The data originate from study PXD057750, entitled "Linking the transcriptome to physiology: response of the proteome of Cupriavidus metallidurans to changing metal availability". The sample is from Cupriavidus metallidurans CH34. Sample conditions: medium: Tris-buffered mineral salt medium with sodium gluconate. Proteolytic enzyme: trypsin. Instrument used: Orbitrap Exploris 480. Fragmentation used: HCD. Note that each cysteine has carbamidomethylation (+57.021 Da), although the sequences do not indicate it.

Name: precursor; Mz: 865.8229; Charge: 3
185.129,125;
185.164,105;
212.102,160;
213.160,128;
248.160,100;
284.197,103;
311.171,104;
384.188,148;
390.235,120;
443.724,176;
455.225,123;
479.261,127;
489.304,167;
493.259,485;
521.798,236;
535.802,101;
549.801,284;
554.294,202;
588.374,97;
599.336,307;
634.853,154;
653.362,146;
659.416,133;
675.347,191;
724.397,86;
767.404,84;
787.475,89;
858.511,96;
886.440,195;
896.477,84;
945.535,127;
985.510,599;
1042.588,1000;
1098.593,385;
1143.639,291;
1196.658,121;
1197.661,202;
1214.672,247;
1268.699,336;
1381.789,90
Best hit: KFVGDQPNVIVAIATPSAQAVVAATK [0.99]
Mass error: +1.4 ppm
Share of listed intensity explained: 93%
Bonds covered: 17 of 25
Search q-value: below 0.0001
Protein: ABC transporter, periplasmic substrate-binding protein (Rmet_1211, Q1LP29)
Location: 84-109
Stretches of unproven order: K1-Q6, P7-N8, T25-K26
Fragment matches:
185.129,125 <int(AI)>;
185.164,105 <int(VI-CO)>;
212.102,160 <int(PN)>;
213.160,128 <int(VI)>;
248.160,100 <y2>;
284.197,103 <int(IVA)>;
311.171,104 <int(PNV)>;
384.188,148 <int(PSAQ)>;
390.235,120 <y4>;
443.724,176 <b8++>;
455.225,123 <int(PSAQA)>;
479.261,127 <?>;
489.304,167 <y5>;
493.259,485 <b9++>;
521.798,236 <y11++>;
535.802,101 <?>;
549.801,284 <b10++>;
554.294,202 <int(PSAQAV)>;
588.374,97 <y6>;
599.336,307 <b11++>;
634.853,154 <b12++>;
653.362,146 <?>;
659.416,133 <y7>;
675.347,191 <b6>;
724.397,86 <?>;
767.404,84 <?>;
787.475,89 <y8>;
858.511,96 <y9>;
886.440,195 <b8>;
896.477,84 <b18-NH3++>;
945.535,127 <y10>;
985.510,599 <b9>;
1042.588,1000 <y11>;
1098.593,385 <b10>;
1143.639,291 <y12>;
1196.658,121 <y13-H2O>;
1197.661,202 <b11>;
1214.672,247 <y13>;
1268.699,336 <b12>;
1381.789,90 <b13>